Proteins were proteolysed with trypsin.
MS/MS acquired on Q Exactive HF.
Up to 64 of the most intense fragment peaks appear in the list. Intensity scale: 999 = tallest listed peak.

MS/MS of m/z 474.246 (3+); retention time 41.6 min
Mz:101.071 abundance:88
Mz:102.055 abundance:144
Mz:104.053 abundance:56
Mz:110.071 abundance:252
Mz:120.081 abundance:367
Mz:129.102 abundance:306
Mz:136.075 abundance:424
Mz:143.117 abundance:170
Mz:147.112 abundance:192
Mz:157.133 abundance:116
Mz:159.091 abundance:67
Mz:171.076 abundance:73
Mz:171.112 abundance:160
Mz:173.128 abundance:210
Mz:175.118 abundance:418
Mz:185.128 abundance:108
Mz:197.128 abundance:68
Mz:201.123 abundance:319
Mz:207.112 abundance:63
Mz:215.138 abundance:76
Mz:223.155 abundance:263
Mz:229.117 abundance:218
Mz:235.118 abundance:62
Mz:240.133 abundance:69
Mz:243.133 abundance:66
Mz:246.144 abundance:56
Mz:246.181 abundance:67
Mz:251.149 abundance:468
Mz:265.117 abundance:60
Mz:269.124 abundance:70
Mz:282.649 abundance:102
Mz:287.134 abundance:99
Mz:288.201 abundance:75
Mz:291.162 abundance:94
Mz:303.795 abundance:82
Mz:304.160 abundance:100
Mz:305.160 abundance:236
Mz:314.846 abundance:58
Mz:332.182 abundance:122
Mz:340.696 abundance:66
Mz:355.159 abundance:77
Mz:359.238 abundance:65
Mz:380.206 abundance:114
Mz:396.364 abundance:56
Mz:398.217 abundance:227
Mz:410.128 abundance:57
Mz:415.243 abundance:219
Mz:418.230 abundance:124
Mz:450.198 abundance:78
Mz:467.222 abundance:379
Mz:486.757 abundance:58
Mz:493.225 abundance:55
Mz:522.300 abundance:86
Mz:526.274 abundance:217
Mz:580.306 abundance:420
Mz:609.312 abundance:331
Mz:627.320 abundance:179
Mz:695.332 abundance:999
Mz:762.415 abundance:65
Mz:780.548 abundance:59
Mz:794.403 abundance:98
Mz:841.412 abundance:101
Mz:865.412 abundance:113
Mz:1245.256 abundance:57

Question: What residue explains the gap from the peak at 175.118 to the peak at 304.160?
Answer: The gap amounts to 129.042; the matching residue is glutamate (E) at residue mass 129.043.

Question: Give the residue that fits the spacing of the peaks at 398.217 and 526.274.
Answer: Taking the difference yields 128.057, in agreement with glutamine (Q), residue mass 128.059.

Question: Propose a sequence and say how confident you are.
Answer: HIFQTVDLYER
Chance of being right: 99%

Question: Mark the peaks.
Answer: 695.332 = y5 | 251.149 = b2 | 136.075 = imm Y | 580.306 = y4 | 175.118 = y1 | 467.222 = y3 | 120.081 = imm F | 609.312 = b5-H2O | 201.123 = internal-TV | 223.155 = a2 | 110.071 = imm H | 305.160 = b5-H2O(2+) | 398.217 = b3 | 229.117 = internal-DL | 526.274 = b4 | 173.128 = internal-TV-CO | 627.320 = b5 | 102.055 = imm E | 380.206 = b3-H2O | 841.412 = b7 | 304.160 = y2 | 287.134 = y2-NH3 | 794.403 = y6 | 101.071 = imm Q | 450.198 = y3-NH3

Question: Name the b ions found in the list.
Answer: b2, b3, b4, b5 and b7.

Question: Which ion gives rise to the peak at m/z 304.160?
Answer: The peak at m/z 304.160 is the ion y2, which here means the last 2 residues (ER), charge 1+.

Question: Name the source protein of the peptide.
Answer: Myophilin-like isoform X1 (LOC116302598, A0A6P8IMJ4, Actinia tenebrosa), residues 109 to 119.